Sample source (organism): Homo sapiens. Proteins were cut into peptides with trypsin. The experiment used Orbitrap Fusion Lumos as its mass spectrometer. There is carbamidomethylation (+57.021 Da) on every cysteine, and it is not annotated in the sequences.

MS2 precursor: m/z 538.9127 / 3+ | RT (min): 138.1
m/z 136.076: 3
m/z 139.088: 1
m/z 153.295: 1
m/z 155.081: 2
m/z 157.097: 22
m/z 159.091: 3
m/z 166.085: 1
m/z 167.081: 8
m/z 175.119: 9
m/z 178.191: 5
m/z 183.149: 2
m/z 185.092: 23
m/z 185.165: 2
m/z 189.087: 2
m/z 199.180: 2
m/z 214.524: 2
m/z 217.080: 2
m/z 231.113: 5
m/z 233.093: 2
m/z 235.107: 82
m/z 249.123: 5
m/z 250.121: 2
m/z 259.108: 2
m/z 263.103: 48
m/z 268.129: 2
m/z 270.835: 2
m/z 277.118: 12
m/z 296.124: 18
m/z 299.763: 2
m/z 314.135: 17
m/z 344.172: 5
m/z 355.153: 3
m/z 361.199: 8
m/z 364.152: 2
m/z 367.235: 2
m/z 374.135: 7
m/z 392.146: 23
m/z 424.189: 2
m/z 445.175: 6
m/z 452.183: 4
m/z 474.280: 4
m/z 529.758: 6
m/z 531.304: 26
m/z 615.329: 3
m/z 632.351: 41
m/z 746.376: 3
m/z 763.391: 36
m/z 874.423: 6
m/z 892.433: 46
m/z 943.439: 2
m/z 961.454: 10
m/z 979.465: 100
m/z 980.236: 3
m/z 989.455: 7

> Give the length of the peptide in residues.
Number of residues: 13.

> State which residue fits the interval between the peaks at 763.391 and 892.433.
Here the gap is 129.042, a match for glutamate (E) with its residue mass of 129.043.

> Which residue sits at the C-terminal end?
Arginine [R].

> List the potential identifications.
DFEFPSEMTGIWR 0.99

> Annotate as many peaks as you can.
979.465: y8
235.107: a2
263.103: b2
892.433: y7
632.351: y5
763.391: y6
531.304: y4
392.146: b3
185.092: internal-PS
157.097: internal-PS-CO
296.124: internal-PSE-H2O
314.135: internal-PSE
277.118: internal-FE
961.454: y8-H2O
175.119: y1
167.081: internal-PS-H2O
361.199: y2
374.135: b3-H2O
529.758: y9-H2O++
445.175: internal-PSEM
874.423: y7-H2O
344.172: y2-NH3
249.123: internal-FE-CO
474.280: y3
159.091: imm. W
615.329: y5-NH3
259.108: internal-FE-H2O
217.080: internal-SE
364.152: a3
424.189: internal-FEF
189.087: internal-SE-CO

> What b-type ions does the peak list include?
b2 and b3.

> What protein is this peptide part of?
Chloride intracellular channel protein 6 (CLIC6, Q96NY7), residues 659 to 671.